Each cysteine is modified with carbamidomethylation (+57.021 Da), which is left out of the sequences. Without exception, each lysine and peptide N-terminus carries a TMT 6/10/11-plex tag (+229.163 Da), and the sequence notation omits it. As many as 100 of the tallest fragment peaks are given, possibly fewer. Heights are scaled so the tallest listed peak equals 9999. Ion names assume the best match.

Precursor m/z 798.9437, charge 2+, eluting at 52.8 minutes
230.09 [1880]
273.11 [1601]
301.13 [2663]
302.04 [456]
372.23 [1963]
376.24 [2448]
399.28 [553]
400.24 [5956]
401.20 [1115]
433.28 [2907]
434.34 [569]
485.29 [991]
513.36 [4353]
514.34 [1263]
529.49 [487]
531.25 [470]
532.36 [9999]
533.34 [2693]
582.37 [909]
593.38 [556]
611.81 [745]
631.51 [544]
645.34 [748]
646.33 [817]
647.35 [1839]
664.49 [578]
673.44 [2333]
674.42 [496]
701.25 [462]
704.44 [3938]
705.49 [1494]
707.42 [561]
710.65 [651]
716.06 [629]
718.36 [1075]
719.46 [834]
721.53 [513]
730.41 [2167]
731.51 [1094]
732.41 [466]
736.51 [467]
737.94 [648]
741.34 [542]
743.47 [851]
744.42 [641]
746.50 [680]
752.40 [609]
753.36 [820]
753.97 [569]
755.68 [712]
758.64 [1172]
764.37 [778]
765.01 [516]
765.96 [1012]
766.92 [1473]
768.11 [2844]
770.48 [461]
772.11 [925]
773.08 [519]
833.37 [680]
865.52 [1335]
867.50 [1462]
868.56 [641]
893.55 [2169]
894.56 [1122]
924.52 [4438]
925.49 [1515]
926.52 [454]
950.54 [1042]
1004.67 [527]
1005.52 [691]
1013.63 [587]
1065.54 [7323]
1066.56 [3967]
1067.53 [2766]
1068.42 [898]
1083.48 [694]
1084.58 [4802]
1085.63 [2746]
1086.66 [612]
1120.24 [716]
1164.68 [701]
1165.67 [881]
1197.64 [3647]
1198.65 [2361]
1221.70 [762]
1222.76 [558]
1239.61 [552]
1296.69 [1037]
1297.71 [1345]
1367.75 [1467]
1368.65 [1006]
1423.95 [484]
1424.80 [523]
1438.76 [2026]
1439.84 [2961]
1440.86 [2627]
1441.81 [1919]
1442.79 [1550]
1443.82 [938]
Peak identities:
| m/z | ion |
|---|---|
| 301.13 | b1 |
| 372.23 | a2 |
| 376.24 | y1 |
| 400.24 | b2 |
| 401.20 | b2 13C |
| 433.28 | y2 |
| 485.29 | a3 |
| 513.36 | b3 |
| 532.36 | y3 |
| 533.34 | y3 13C |
| 645.34 | a4 |
| 647.35 | y4 |
| 673.44 | b4 |
| 674.42 | b4 13C |
| 704.44 | y5 |
| 705.49 | y5 13C |
| 730.41 | b5 |
| 731.51 | b5 13C |
| 865.52 | a6 |
| 867.50 | y6 |
| 868.56 | y6 13C |
| 893.55 | b6 |
| 894.56 | b6 13C |
| 924.52 | y7 |
| 925.49 | y7 13C |
| 950.54 | b7 |
| 1065.54 | b8 |
| 1066.56 | b8 13C |
| 1084.58 | y8 |
| 1085.63 | y8 13C |
| 1164.68 | b9 |
| 1197.64 | y9 |
| 1198.65 | y9 13C |
| 1221.70 | b10 |
| 1222.76 | b10 13C |
| 1296.69 | y10 |
Top hit: AVICGYGDVGK
Estimated probability: 99%
Not ruled out: none found
Calculated mass: 1595.8747 Da
Share of listed intensity explained: 60%
Bonds covered: 10 of 10
Measured neutral mass: 1595.873 Da
Order taken from the database: none

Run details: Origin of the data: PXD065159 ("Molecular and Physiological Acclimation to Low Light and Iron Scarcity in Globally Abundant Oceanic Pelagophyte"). This sample is of Pelagomonas calceolata origin. Conditions of this sample: strain: CCMP1756; material: cells; medium: Aquil synthetic seawater; mixed conditions: iron replete, deplete and resupply at high and low light, day and night, plus pooled reference; fraction: 10. The digesting enzyme was trypsin. Instrument: LTQ Orbitrap Velos, CID. Fragment tolerance: 0.5 m/z.